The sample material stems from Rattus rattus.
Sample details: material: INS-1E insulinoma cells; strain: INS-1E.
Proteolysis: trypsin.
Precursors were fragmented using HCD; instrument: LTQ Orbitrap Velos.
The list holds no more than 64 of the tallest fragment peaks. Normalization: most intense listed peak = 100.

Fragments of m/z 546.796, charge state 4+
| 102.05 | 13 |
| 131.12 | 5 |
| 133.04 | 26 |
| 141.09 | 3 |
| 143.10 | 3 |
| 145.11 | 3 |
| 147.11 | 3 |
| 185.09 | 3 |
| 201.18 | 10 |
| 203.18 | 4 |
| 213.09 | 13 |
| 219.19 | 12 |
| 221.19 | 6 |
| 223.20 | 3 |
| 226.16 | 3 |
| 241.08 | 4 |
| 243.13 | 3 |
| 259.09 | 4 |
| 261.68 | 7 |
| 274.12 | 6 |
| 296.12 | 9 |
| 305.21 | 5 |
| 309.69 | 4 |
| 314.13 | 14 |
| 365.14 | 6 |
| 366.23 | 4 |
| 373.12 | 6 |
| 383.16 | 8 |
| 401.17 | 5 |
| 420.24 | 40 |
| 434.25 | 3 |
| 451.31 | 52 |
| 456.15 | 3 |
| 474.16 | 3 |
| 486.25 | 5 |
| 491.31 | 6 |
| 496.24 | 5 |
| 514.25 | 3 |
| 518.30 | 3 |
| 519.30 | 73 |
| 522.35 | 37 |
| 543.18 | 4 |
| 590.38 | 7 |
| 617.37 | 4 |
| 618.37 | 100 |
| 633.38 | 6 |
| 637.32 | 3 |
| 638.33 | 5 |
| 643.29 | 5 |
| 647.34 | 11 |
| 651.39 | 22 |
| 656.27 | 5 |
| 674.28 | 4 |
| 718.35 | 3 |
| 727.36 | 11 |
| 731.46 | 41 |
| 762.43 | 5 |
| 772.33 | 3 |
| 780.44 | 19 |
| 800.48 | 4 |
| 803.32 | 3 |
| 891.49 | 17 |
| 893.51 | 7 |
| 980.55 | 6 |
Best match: (itraq8)-DVVIC(cam)PDTSLEEAK(itraq8)
Probability correct: 0.99
Next best: -
Formula: C80[13C]14H158N22[15N]2O32S
Monoisotopic mass: 2183.1605 Da
Bond coverage: 11 of 13
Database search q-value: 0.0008
Protein match: Parkinson disease protein 7 homolog (Park7, O88767)
Peak labels:
| 102.05 | 13 | immonium E
| 131.12 | 5 | ?
| 133.04 | 26 | immonium C(cam)
| 141.09 | 3 | ?
| 143.10 | 3 | ?
| 145.11 | 3 | ?
| 147.11 | 3 | ?
| 185.09 | 3 | int. PD-CO
| 201.18 | 10 | ?
| 203.18 | 4 | ?
| 213.09 | 13 | int. PD
| 219.19 | 12 | ?
| 221.19 | 6 | ?
| 223.20 | 3 | ?
| 226.16 | 3 | y1++
| 241.08 | 4 | int. EE-H2O
| 243.13 | 3 | int. LE
| 259.09 | 4 | int. EE
| 261.68 | 7 | y2++
| 274.12 | 6 | int. IC(cam)
| 296.12 | 9 | int. PDT-H2O
| 305.21 | 5 | intact tag
| 309.69 | 4 | ?
| 314.13 | 14 | int. PDT
| 365.14 | 6 | ?
| 366.23 | 4 | ?
| 373.12 | 6 | int. C(cam)PD
| 383.16 | 8 | ?
| 401.17 | 5 | int. PDTS
| 420.24 | 40 | b1
| 434.25 | 3 | ?
| 451.31 | 52 | y1
| 456.15 | 3 | ?
| 474.16 | 3 | int. C(cam)PDT
| 486.25 | 5 | ?
| 491.31 | 6 | a2
| 496.24 | 5 | ?
| 514.25 | 3 | int. PDTSL
| 518.30 | 3 | ?
| 519.30 | 73 | b2
| 522.35 | 37 | y2
| 543.18 | 4 | ?
| 590.38 | 7 | a3
| 617.37 | 4 | ?
| 618.37 | 100 | b3
| 633.38 | 6 | y3-H2O
| 637.32 | 3 | ?
| 638.33 | 5 | y9-H2O++
| 643.29 | 5 | int. PDTSLE
| 647.34 | 11 | y9++
| 651.39 | 22 | y3
| 656.27 | 5 | ?
| 674.28 | 4 | ?
| 718.35 | 3 | y10-H2O++
| 727.36 | 11 | y10++
| 731.46 | 41 | b4
| 762.43 | 5 | y4-H2O
| 772.33 | 3 | ?
| 780.44 | 19 | y4
| 800.48 | 4 | ?
| 803.32 | 3 | ?
| 891.49 | 17 | b5
| 893.51 | 7 | y5
| 980.55 | 6 | y6